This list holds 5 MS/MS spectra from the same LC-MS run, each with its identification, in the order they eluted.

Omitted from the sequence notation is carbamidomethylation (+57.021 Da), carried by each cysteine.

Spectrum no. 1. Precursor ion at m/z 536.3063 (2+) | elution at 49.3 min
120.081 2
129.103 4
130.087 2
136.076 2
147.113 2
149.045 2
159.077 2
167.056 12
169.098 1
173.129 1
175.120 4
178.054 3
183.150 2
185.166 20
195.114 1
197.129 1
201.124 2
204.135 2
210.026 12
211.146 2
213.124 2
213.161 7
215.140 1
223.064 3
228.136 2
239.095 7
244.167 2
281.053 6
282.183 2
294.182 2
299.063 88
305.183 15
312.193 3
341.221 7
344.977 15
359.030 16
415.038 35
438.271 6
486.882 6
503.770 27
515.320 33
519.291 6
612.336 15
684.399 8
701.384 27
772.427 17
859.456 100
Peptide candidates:
1. VLSAAS[+27.9949]PLTGK: 90%
PTMs: formylation on S6 | Chemical formula: C47H82N12O16 | Intensity explained: 49% | Protein match: Uncharacterized protein (CHLRE_09g405500v5, A0A2K3DF70) | Protein positions: 177-187 | Precursor neutral mass: 1070.598 Da | Order not fixed by the main ion series: V1-L2, A5-S6, P7-L8
Fragment matches:
120.081 2 unassigned
129.103 4 y(1)-H2O
130.087 2 y(1)-NH3
136.076 2 unassigned
147.113 2 y(1)
149.045 2 unassigned
159.077 2 internal SA
167.056 12 unassigned
169.098 1 unassigned
173.129 1 internal LS-CO
175.120 4 unassigned
178.054 3 unassigned
183.150 2 internal PL-CO
185.166 20 a(2)
195.114 1 unassigned
197.129 1 internal LT-H2O
201.124 2 internal LS
204.135 2 y(2)
210.026 12 unassigned
211.146 2 internal PL
213.124 2 unassigned
213.161 7 b(2)
215.140 1 internal LT
223.064 3 unassigned
228.136 2 unassigned
239.095 7 unassigned
244.167 2 unassigned
281.053 6 unassigned
282.183 2 b(3)-H2O
294.182 2 internal PLT-H2O
299.063 88 unassigned
305.183 15 y(3)
312.193 3 internal PLT
341.221 7 unassigned
344.977 15 unassigned
359.030 16 unassigned
415.038 35 unassigned
438.271 6 unassigned
486.882 6 unassigned
503.770 27 unassigned
515.320 33 y(5)
519.291 6 unassigned
612.336 15 y(6)-H2O
684.399 8 unassigned
701.384 27 y(7)
772.427 17 y(8)
859.456 100 y(9)

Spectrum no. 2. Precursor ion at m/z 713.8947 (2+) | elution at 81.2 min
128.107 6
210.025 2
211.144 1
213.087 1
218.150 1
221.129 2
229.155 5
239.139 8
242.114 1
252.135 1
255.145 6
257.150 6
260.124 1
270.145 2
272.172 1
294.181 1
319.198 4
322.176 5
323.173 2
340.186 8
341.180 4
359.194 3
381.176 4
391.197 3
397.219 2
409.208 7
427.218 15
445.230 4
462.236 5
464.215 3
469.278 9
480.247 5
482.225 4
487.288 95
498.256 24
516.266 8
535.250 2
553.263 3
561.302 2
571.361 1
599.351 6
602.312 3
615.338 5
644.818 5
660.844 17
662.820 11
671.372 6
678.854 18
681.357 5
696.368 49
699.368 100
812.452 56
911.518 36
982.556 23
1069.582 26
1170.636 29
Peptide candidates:
1. [+42.0106]-LTTSAVLPDPATAK: 85%
PTMs: acetylation on the N-terminus | Chemical formula: C63H107N15O22 | Intensity explained: 76% | Protein match: Uncharacterized protein (CHLRE_05g241950v5, A8I528) | Protein positions: 95-108 | Precursor neutral mass: 1425.775 Da | Order not fixed by the main ion series: L1-T2, P10-A11, A13-K14
Fragment matches:
128.107 6 a(1)
210.025 2 unassigned
211.144 1 internal LP
213.087 1 internal PD
218.150 1 y(2)
221.129 2 unassigned
229.155 5 a(2)
239.139 8 b(2)-H2O
242.114 1 internal TSA-H2O
252.135 1 internal PAT-H2O
255.145 6 unassigned
257.150 6 b(2)
260.124 1 internal TSA
270.145 2 internal PAT
272.172 1 unassigned
294.181 1 unassigned
319.198 4 y(3)
322.176 5 unassigned
323.173 2 unassigned
340.186 8 b(3)-H2O
341.180 4 y(7)-H2O^2
359.194 3 internal TSAV
381.176 4 internal PDPA
391.197 3 unassigned
397.219 2 unassigned
409.208 7 unassigned
427.218 15 b(4)-H2O
445.230 4 b(4)
462.236 5 unassigned
464.215 3 unassigned
469.278 9 y(5)-H2O
480.247 5 unassigned
482.225 4 internal PDPAT
487.288 95 y(5)
498.256 24 b(5)-H2O
516.266 8 b(5)
535.250 2 unassigned
553.263 3 internal PDPATA
561.302 2 unassigned
571.361 1 unassigned
599.351 6 unassigned
602.312 3 y(6)
615.338 5 b(6)
644.818 5 unassigned
660.844 17 unassigned
662.820 11 unassigned
671.372 6 unassigned
678.854 18 unassigned
681.357 5 y(7)-H2O
696.368 49 unassigned
699.368 100 y(7)
812.452 56 y(8)
911.518 36 y(9)
982.556 23 y(10)
1069.582 26 y(11)
1170.636 29 y(12)

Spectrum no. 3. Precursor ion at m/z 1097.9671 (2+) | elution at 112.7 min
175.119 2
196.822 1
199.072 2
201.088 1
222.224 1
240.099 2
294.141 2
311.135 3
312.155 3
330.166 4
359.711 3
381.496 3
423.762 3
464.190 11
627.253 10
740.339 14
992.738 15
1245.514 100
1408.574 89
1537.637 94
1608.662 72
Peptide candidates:
1. ESLEQAEYNM[+31.9898]LDLYCER: 85%
PTMs: dioxidation on M10 | Chemical formula: C91H139N23O36S2 | Intensity explained: 93% | Protein match: Uncharacterized protein (CHLRE_09g398700v5, A0A2K3DCZ6) | Protein positions: 117-133 | Precursor neutral mass: 2193.920 Da | Order not fixed by the main ion series: E1-L3, E4-Q5, N9-D12, C15-E16
Fragment matches:
175.119 2 y(1)
196.822 1 unassigned
199.072 2 b(2)-H2O
201.088 1 internal AE
222.224 1 unassigned
240.099 2 unassigned
294.141 2 unassigned
311.135 3 unassigned
312.155 3 b(3)-H2O
330.166 4 b(3)
359.711 3 unassigned
381.496 3 unassigned
423.762 3 unassigned
464.190 11 y(3)
627.253 10 y(4)
740.339 14 y(5)
992.738 15 unassigned
1245.514 100 y(9)
1408.574 89 y(10)
1537.637 94 y(11)
1608.662 72 y(12)

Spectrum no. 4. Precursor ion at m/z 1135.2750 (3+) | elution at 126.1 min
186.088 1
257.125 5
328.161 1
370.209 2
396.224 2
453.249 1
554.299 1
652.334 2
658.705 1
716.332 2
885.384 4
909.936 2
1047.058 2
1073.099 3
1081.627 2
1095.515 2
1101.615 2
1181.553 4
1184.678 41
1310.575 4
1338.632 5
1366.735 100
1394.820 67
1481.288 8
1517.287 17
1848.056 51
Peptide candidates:
1. ANALAGTAPGTSTSGPAEPIKDPIPYANLVVGVPR isolated at M+2: 90%
PTMs: none | Chemical formula: C151H245N41O48 | Intensity explained: 69% | Protein match: NAD(P) transhydrogenase, mitochondrial (CHLRE_01g054500v5, A8JCP5) | Protein positions: 41-75 | Precursor neutral mass: 3402.803 Da (M+2 peak) | Order not fixed by the main ion series: A1-N2, G6-A8, P9-S14, P16-D22, P23-I24, P25-R35
Fragment matches:
186.088 1 b(2)
257.125 5 b(3)
328.161 1 unassigned
370.209 2 b(4)
396.224 2 unassigned
453.249 1 unassigned
554.299 1 unassigned
652.334 2 unassigned
658.705 1 unassigned
716.332 2 unassigned
885.384 4 unassigned
909.936 2 unassigned
1047.058 2 unassigned
1073.099 3 y(20)^2
1081.627 2 unassigned
1095.515 2 unassigned
1101.615 2 y(21)^2
1181.553 4 unassigned
1184.678 41 y(11)
1310.575 4 unassigned
1338.632 5 unassigned
1366.735 100 y(27)^2
1394.820 67 y(13)
1481.288 8 y(30)^2
1517.287 17 unassigned
1848.056 51 unassigned

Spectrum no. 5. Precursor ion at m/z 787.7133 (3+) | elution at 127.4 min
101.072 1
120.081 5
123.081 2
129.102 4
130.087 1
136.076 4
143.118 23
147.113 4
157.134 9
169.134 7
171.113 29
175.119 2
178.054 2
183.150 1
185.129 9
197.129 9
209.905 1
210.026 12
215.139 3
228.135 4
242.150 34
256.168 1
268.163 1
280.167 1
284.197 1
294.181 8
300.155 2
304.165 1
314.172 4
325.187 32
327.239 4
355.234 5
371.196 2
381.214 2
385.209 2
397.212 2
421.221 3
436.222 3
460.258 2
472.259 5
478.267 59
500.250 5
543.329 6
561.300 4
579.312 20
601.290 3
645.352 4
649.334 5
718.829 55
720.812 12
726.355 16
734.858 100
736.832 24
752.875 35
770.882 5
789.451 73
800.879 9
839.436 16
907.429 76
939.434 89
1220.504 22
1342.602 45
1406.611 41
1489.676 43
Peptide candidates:
1. AVALEPVQFSVEDDLM[+15.9949]TPSFK + a sodium ion in place of a proton (+21.982 Da) (site open): 90%
Protein match: Long-chain-fatty-acid--CoA ligase (CHLRE_13g566650v5, A0A2K3CZB0) | Protein positions: 635-655 | Precursor neutral mass: 2360.118 Da
Fragment matches:
101.072 1 Q immonium
120.081 5 F immonium
123.081 2 unassigned
129.102 4 y(1)-H2O
130.087 1 y(1)-NH3
136.076 4 unassigned
143.118 23 a(2)
147.113 4 y(1)
157.134 9 unassigned
169.134 7 unassigned
171.113 29 b(2)
175.119 2 unassigned
178.054 2 unassigned
183.150 1 unassigned
185.129 9 unassigned
197.129 9 unassigned
209.905 1 unassigned
210.026 12 unassigned
215.139 3 unassigned
228.135 4 unassigned
242.150 34 b(3)
256.168 1 unassigned
268.163 1 unassigned
280.167 1 unassigned
284.197 1 internal VAL
294.181 8 y(2)
300.155 2 unassigned
304.165 1 unassigned
314.172 4 internal ALE
325.187 32 internal PVQ
327.239 4 a(4)
355.234 5 b(4)
371.196 2 unassigned
381.214 2 y(3)
385.209 2 unassigned
397.212 2 unassigned
421.221 3 unassigned
436.222 3 unassigned
460.258 2 y(4)-H2O
472.259 5 internal PVQF
478.267 59 y(4)
500.250 5 unassigned
543.329 6 unassigned
561.300 4 y(5)-H2O
579.312 20 y(5)
601.290 3 unassigned
645.352 4 unassigned
649.334 5 unassigned
718.829 55 unassigned
720.812 12 unassigned
726.355 16 y(6)
734.858 100 unassigned
736.832 24 unassigned
752.875 35 unassigned
770.882 5 unassigned
789.451 73 unassigned
800.879 9 unassigned
839.436 16 y(7)
907.429 76 y(16)-CH4SO^2
939.434 89 y(16)^2
1220.504 22 y(10)
1342.602 45 unassigned
1406.611 41 y(12)
1489.676 43 y(13)-CH4SO

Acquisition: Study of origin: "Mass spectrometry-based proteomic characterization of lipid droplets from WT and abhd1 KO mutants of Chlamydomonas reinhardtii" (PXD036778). Origin (species): Chlamydomonas reinhardtii. Experimental condition: material: isolated lipid droplets; treatment: nitrogen starvation; genotype: wild type. The sample was digested using trypsin. Spectrometer: Q Exactive HF.